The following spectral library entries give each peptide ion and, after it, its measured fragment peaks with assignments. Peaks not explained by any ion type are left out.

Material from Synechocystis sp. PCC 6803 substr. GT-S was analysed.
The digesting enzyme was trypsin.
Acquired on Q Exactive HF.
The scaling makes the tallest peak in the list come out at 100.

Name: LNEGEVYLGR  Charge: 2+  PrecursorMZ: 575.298
1036.505: 19 "y9" / 1019.472: 5 "y9-NH3" / 922.462: 68 "y8" / 904.444: 6 "y8-H2O" / 793.419: 64 "y7" / 776.388: 3 "y7-NH3" / 736.397: 17 "y6" / 607.356: 52 "y5" / 566.786: 4 "precursor-NH3 2+" / 566.295: 2 "precursor-H2O 2+"
526.215: 5 "b5-NH3" / 508.287: 50 "y4" / 430.155: 5 "int(NEGE)" / 397.170: 11 "b4-NH3" / 357.176: 10 "b3" / 345.224: 18 "y3" / 340.150: 9 "b3-NH3" / 316.113: 2 "int(EGE)" / 301.114: 3 "int(NEG)" / 244.093: 18 "int(NE)"
232.140: 19 "y2" / 228.134: 53 "b2" / 226.082: 4 "int(NE-H2O)" / 216.098: 5 "int(NE-CO)" / 211.108: 21 "b2-NH3" / 200.139: 12 "a2" / 187.071: 2 "int(EG)" / 175.119: 7 "y1" / 136.076: 10 "imm. Y" / 102.055: 4 "imm. E"
87.056: 3 "imm. N" / 86.097: 100 "imm. L/I"
Confidence: firm, 99%

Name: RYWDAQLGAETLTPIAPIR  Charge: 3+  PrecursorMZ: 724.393
1505.738: 5 "b13" / 1404.694: 4 "b12" / 1291.604: 8 "b11" / 1273.590: 11 "b11-H2O" / 1238.708: 5 "y12" / 1220.688: 4 "y12-H2O" / 1190.560: 13 "b10" / 1110.660: 7 "y10" / 1061.521: 16 "b9" / 990.478: 14 "b8"
981.608: 13 "y9" / 933.461: 20 "b7" / 905.463: 5 "a7" / 880.563: 13 "y8" / 820.373: 29 "b6" / 767.476: 50 "y7" / 753.378: 4 "b13 2+" / 718.388: 4 "precursor-H2O 3+" / 692.312: 7 "b5" / 666.429: 100 "y6"
646.303: 7 "b11 2+" / 637.807: 8 "b11-H2O 2+ M+1" / 637.302: 8 "b11-H2O 2+" / 621.277: 11 "b4" / 595.786: 4 "b10 2+" / 569.377: 5 "y5" / 531.263: 6 "b9 2+" / 495.743: 14 "b8 2+" / 487.232: 4 "b8-NH3 2+" / 467.232: 4 "b7 2+"
456.293: 14 "y4" / 385.255: 10 "y3" / 384.243: 4 "y7 2+" / 333.718: 18 "y6 2+" / 215.139: 6 "int(TL)" / 211.143: 4 "int(PI)" / 183.150: 5 "int(PI-CO)" / 175.119: 9 "y1"
Confidence: firm, 99%

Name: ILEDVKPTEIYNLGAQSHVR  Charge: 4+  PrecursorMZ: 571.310
1144.584: 11 "y10" / 1025.545: 13 "b9" / 981.526: 17 "y9" / 867.479: 25 "y8" / 792.912: 20 "y14 2+" / 754.395: 100 "y7" / 724.050: 11 "y19 3+ M+1" / 723.719: 7 "y19 3+" / 697.374: 28 "y6" / 626.336: 24 "y5"
498.279: 23 "y4" / 491.266: 14 "y9 2+" / 434.243: 17 "y8 2+" / 411.245: 8 "y3" / 377.701: 14 "y7 2+" / 227.176: 31 "b2" / 199.181: 81 "a2" / 175.119: 23 "y1"
Confidence: firm, 99%

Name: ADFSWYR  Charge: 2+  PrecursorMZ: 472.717
873.388: 6 "y6" / 758.361: 48 "y5" / 611.294: 58 "y4" / 524.261: 33 "y3" / 338.182: 7 "y2" / 187.071: 31 "b2" / 175.119: 62 "y1" / 159.090: 5 "imm. W" / 159.077: 24 "a2" / 158.092: 14 "y1-NH3"
136.076: 19 "imm. Y" / 120.081: 100 "imm. F" / 112.087: 6 "imm. R-NH3"
Confidence: firm, 99%